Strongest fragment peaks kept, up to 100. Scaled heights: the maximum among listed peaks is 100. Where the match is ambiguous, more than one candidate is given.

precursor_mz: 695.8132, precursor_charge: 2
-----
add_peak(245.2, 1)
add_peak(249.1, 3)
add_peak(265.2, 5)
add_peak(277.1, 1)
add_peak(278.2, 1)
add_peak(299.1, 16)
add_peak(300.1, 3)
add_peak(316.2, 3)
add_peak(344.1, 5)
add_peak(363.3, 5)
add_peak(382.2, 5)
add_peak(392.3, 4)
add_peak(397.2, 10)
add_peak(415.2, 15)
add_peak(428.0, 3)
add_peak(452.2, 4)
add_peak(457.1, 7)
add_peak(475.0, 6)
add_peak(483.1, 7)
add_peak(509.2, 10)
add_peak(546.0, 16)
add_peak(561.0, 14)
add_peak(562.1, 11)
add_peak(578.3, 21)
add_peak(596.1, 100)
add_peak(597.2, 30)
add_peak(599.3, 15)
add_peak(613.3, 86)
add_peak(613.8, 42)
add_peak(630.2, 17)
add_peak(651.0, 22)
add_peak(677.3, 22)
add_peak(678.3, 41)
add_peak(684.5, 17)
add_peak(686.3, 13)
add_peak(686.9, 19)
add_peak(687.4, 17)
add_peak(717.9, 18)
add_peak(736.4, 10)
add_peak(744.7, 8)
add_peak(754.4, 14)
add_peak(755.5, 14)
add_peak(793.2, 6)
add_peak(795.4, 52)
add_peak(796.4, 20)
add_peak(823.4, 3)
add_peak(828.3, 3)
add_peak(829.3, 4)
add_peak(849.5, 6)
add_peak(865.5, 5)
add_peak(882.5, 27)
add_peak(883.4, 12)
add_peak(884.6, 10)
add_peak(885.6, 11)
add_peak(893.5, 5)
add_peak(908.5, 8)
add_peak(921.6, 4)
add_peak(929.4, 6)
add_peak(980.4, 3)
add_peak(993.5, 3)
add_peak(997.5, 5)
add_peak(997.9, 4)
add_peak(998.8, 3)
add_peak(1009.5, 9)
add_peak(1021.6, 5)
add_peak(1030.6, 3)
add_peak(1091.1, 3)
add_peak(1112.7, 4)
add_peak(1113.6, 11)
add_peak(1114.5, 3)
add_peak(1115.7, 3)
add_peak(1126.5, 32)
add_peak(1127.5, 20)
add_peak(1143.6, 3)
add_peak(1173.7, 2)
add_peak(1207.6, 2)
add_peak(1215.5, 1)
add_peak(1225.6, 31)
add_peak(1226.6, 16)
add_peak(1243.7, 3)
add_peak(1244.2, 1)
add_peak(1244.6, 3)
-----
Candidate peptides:
1) AM(+15.99)YTLSAQDEVF, 0.99
Formula: C61H91N13O22S
Theoretical neutral mass: 1389.6122 Da
Error: -0.3 ppm
Explained intensity: 44%
Cleavages seen: 8 of 11
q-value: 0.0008
Taxon: Saccharomyces cerevisiae
Annotation:
ion	m/z
b5+	596.1
y7+	795.4
b10+	1126.5
b11+	1225.6
b5+ M+1	597.2
b8+	882.5
b5-H2O+	578.3
y7+ M+1	796.4
b10+ M+1	1127.5
prec-H2O++	686.9
b11+ M+1	1226.6
b7+	754.4
b8+ M+1	883.4
y4+	509.2
b7-H2O+	736.4
y9+	1009.5
y8+	908.5
b4+	483.1
b9+	997.5
b3+	382.2
y2+	265.2
b8-NH3+	865.5
b9-NH3+	980.4
b11-H2O+	1207.6

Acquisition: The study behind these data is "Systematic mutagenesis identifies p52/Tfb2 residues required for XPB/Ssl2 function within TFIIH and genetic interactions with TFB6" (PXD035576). The material is from Saccharomyces cerevisiae. Sample details: material: Rad3-protein A immunoprecipitate (TFIIH) from whole-cell extract; medium: CSM minus leucine; extract: IgG pull-down, TEV elution, trypsin digest. Protease for the digest: trypsin. The experiment used Orbitrap Eclipse as its mass spectrometer. The fragment scans are low resolution (about ±0.5 m/z).